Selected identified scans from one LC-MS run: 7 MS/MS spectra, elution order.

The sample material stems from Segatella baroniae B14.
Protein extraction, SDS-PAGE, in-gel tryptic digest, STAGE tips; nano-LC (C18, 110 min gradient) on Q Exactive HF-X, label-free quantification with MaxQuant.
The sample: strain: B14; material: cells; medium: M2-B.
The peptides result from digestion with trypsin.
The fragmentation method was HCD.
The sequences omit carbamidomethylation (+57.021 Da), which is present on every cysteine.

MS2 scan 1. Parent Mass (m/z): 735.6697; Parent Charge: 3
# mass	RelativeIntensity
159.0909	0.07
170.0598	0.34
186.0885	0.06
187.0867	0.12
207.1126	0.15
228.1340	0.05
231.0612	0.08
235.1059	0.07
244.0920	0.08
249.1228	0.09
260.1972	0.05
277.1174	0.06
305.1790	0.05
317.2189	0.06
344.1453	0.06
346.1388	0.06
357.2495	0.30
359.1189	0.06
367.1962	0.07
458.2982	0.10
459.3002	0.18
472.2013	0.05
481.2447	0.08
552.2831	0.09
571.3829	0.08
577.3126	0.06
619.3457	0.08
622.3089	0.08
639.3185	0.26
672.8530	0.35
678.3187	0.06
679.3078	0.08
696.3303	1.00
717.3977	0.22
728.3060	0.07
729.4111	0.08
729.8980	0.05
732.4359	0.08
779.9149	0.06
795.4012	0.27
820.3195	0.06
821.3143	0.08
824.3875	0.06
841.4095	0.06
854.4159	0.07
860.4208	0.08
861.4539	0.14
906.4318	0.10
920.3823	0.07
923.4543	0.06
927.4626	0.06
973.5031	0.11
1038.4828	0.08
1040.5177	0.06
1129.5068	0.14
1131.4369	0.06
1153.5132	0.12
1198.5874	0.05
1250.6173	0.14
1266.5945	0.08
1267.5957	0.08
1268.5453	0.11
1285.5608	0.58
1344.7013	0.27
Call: AYDNSTWVLDDQVGSANGYK with an M+2 precursor (prob. 98%)
Assigned peaks:
696.3303,y7
795.4012,y8
639.3185,y6
207.1126,a2
1153.5132,y11
906.4318,y9-NH3
552.2831,y5
679.3078,y7-NH3
481.2447,y4
1267.5957,y12 isotope
1038.4828,y10
821.3143,b7-NH3
1266.5945,y12
159.0909,immonium W
235.1059,b2
920.3823,b8-NH3
367.1962,y3
678.3187,y7-H2O
820.3195,b7-H2O
923.4543,y9
359.1189,internal-DDQ
344.1453,internal-LDD
472.2013,internal-LDDQ

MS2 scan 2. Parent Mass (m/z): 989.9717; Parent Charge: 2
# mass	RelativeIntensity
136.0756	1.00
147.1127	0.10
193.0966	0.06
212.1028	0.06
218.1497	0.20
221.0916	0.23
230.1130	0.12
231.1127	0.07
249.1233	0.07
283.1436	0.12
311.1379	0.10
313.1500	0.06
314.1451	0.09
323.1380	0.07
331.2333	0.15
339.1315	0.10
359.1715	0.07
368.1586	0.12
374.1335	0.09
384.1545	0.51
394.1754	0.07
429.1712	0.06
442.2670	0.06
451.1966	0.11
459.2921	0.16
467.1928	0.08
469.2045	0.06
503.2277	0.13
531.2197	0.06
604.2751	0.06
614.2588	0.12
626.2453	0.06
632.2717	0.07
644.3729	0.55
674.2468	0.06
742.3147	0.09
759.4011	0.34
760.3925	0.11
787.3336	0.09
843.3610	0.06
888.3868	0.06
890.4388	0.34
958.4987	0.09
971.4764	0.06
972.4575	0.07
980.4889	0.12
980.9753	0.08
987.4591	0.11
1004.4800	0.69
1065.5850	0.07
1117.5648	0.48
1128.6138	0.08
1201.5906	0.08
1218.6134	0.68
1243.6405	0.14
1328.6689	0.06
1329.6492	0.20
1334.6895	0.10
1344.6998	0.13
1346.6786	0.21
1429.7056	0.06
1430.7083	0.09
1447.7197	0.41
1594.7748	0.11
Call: YGYFTQTLNMDGQQIAK with an M+1 precursor (prob. 99%)
Assigned peaks:
136.0756,immonium Y
1004.4800,y9
1218.6134,y11
644.3729,y6
384.1545,b3
1117.5648,y10
1447.7197,y13
759.4011,y7
890.4388,y8
221.0916,b2
1346.6786,y12
1329.6492,y12-NH3
218.1497,y2
459.2921,y4
331.2333,y3
503.2277,a4
230.1130,internal-TQ
614.2588,b5-H2O
283.1436,internal-YF-CO
368.1586,internal-GYF
1594.7748,y14
987.4591,y9-NH3
147.1127,y1
311.1379,internal-YF
314.1451,internal-GQQ
742.3147,b6-H2O
1430.7083,y13-H2O isotope
1201.5906,y11-NH3
632.2717,b5
249.1233,internal-FT
359.1715,internal-LNM
231.1127,internal-FT-H2O
442.2670,y4-NH3
604.2751,a5
429.1712,internal-DGQQ
469.2045,internal-GYFT
843.3610,b7-H2O
193.0966,a2
1328.6689,y12-H2O
212.1028,internal-TQ-H2O
1429.7056,y13-H2O
531.2197,b4

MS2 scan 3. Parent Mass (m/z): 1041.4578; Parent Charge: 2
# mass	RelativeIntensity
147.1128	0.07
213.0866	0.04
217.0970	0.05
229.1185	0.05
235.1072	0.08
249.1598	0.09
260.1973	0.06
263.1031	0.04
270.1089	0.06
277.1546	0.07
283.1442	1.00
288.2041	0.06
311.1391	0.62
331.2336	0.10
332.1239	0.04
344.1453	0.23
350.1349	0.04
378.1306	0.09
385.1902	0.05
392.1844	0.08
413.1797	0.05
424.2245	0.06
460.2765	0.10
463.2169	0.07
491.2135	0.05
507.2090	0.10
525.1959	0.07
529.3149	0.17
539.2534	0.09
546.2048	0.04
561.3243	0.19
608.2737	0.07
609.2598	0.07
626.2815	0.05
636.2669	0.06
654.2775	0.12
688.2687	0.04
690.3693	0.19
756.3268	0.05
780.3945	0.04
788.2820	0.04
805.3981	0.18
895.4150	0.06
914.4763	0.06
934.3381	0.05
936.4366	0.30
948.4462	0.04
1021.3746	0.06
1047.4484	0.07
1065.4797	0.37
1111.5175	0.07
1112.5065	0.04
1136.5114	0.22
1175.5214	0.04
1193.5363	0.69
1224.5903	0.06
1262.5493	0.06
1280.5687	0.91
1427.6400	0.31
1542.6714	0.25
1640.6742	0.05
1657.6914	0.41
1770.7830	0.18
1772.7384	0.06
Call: FYLDDFSGAEMDETEAIK with an M+1 precursor (prob. 99%)
Assigned peaks:
283.1442,a2
1280.5687,y12
1193.5363,y11
311.1391,b2
1657.6914,y15
1065.4797,y9
1427.6400,y13
936.4366,y8
1542.6714,y14
344.1453,internal-LDD
1136.5114,y10
561.3243,y5
690.3693,y6
805.3981,y7
1770.7830,y16
654.2775,b5
331.2336,y3
507.2090,internal-YLDD
460.2765,y4
378.1306,internal-DDF
539.2534,b4
249.1598,internal-YL-CO
392.1844,internal-YLD
235.1072,internal-FS
147.1128,y1
277.1546,internal-YL
260.1973,y2
1262.5493,y12-H2O
636.2669,b5-H2O
424.2245,b3
491.2135,internal-LDDF
217.0970,internal-FS-H2O
626.2815,a5
229.1185,internal-LD
1640.6742,y15-NH3
263.1031,internal-DF
332.1239,internal-DFS-H2O
350.1349,internal-DFS
1175.5214,y11-H2O

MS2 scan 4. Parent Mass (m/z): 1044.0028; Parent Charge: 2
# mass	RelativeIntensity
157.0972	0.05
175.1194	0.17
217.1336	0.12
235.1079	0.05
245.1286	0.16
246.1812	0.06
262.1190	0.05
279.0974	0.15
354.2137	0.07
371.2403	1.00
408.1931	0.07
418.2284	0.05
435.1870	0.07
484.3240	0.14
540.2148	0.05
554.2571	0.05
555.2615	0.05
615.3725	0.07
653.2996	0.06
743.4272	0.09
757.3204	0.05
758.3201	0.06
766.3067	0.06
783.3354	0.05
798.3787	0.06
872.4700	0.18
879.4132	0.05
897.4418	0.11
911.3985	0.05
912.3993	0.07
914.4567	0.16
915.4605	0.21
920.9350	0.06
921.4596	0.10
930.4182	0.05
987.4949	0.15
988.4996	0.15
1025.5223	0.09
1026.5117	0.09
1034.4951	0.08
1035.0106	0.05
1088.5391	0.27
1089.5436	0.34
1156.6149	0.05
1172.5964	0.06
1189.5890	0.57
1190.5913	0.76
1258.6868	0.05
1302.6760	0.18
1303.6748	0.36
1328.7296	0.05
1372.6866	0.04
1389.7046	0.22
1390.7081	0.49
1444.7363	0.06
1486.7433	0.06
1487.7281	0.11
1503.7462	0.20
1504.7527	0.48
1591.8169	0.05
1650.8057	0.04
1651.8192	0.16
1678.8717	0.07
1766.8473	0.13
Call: GVYDFNSLTTDEQMIPVR with an M+2 precursor (prob. 99%)
Assigned peaks:
371.2403,y3
1190.5913,y10 isotope
1189.5890,y10
1390.7081,y12 isotope
1504.7527,y13 isotope
1303.6748,y11 isotope
1089.5436,y9 isotope
1088.5391,y9
1389.7046,y12
1503.7462,y13
1302.6760,y11
872.4700,y7
175.1194,y1
1651.8192,y14 isotope
279.0974,internal-YD
988.4996,y8 isotope
987.4949,y8
484.3240,y4
743.4272,y6
1034.4951,parent-NH3 2+
435.1870,b4
615.3725,y5
354.2137,y3-NH3
766.3067,b7-NH3
262.1190,internal-FN
783.3354,b7
157.0972,b2
1650.8057,y14
1372.6866,y12-NH3

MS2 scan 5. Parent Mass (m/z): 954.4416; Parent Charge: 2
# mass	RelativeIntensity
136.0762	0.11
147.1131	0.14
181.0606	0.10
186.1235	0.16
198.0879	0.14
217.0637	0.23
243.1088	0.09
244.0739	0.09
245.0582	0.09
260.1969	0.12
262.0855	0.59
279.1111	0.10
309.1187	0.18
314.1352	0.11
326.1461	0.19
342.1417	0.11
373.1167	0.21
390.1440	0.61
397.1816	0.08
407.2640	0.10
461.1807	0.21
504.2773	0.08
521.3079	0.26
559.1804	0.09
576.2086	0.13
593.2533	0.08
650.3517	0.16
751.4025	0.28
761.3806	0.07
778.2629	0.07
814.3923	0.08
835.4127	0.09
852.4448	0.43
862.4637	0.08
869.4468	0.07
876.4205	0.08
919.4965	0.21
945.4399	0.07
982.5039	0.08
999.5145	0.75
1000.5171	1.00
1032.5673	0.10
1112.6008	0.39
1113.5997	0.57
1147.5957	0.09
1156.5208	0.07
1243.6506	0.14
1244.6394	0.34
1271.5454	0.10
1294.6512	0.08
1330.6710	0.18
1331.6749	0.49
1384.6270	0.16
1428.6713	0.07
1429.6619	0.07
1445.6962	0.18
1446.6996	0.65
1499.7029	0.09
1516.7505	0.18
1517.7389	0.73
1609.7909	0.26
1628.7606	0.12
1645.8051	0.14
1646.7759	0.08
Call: M[+15.9949]NQADSMIFTTENFLK with an M+2 precursor (prob. 99%)
Assigned peaks:
1000.5171,y8 isotope
999.5145,y8
1446.6996,y12 isotope
390.1440,b3
262.0855,b2
1113.5997,y9 isotope
1331.6749,y11 isotope
852.4448,y7
1112.6008,y9
751.4025,y6
521.3079,y4
461.1807,b4
373.1167,b3-NH3
326.1461,b3-CH4SO
1445.6962,y12
1330.6710,y11
650.3517,y5
147.1131,y1
198.0879,b2-CH4SO
576.2086,b5
260.1969,y2
407.2640,y3
1499.7029,y13-NH3
559.1804,b5-NH3
245.0582,b2-NH3
243.1088,internal-NQ
244.0739,b2-H2O
835.4127,y7-NH3
814.3923,y14-NH3 2+
504.2773,y4-NH3
397.1816,b4-CH4SO
1428.6713,y12-NH3

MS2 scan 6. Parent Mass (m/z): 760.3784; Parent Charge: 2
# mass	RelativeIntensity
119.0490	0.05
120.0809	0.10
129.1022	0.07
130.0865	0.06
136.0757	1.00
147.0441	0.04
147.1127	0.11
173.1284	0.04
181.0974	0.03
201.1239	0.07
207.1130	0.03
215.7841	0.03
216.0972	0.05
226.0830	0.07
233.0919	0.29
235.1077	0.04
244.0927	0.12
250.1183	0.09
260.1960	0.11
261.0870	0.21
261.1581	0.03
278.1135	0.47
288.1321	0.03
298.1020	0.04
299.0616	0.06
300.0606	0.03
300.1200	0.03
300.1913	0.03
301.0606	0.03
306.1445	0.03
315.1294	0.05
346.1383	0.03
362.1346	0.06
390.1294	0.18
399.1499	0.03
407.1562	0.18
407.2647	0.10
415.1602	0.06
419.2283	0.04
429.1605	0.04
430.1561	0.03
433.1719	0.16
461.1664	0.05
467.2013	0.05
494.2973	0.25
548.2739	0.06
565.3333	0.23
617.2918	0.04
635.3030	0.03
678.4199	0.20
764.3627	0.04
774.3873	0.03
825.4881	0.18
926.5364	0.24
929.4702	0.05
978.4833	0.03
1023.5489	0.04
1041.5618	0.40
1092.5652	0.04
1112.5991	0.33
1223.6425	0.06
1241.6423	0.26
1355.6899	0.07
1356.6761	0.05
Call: YNEADTFLASFLK with an M+1 precursor (prob. 99%)
Assigned peaks:
136.0757,immonium Y
278.1135,b2
1041.5618,y9
1112.5991,y10
1241.6423,y11
494.2973,y4
926.5364,y8
565.3333,y5
261.0870,b2-NH3
678.4199,y6
407.1562,b3
825.4881,y7
390.1294,b3-NH3
244.0927,internal-NE
147.1127,y1
260.1960,y2
120.0809,immonium F
407.2647,y3
250.1183,a2
129.1022,y1-H2O
226.0830,internal-NE-H2O
1355.6899,y12
130.0865,y1-NH3
461.1664,b4-NH3
315.1294,internal-NEA
216.0972,internal-NE-CO
1023.5489,y9-H2O
235.1077,internal-SF
419.2283,internal-FLAS
306.1445,internal-ASF
261.1581,internal-FL
207.1130,internal-SF-CO
430.1561,internal-NEAD
288.1321,internal-ASF-H2O

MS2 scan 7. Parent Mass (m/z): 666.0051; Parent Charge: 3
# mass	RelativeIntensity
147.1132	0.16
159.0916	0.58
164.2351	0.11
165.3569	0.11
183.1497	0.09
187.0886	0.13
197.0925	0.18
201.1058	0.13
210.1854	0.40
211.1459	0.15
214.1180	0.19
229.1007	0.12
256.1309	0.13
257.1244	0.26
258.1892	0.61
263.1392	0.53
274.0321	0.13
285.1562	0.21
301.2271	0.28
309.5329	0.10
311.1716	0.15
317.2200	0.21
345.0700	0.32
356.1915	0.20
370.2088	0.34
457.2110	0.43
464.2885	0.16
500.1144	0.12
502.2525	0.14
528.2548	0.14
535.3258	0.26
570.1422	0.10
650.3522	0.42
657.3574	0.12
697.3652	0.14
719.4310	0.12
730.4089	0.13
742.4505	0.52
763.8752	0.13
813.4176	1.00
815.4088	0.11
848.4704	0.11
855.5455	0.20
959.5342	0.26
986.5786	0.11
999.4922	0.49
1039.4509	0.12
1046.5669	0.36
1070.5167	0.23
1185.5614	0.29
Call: VNAALPMIDAWYDAFGIK with an M+1 precursor (prob. 99%)
Assigned peaks:
813.4176,y7
159.0916,immonium W
999.4922,y8
457.2110,internal-PMID
650.3522,y6
370.2088,internal-NAAL
1185.5614,y10
257.1244,internal-NAA
535.3258,y5
285.1562,b3
317.2200,y3
356.1915,b4
214.1180,b2
197.0925,b2-NH3
464.2885,y4
147.1132,y1
211.1459,internal-LP
697.3652,b7
201.1058,internal-PM-CO
763.8752,y13 2+
229.1007,internal-PM
183.1497,internal-LP-CO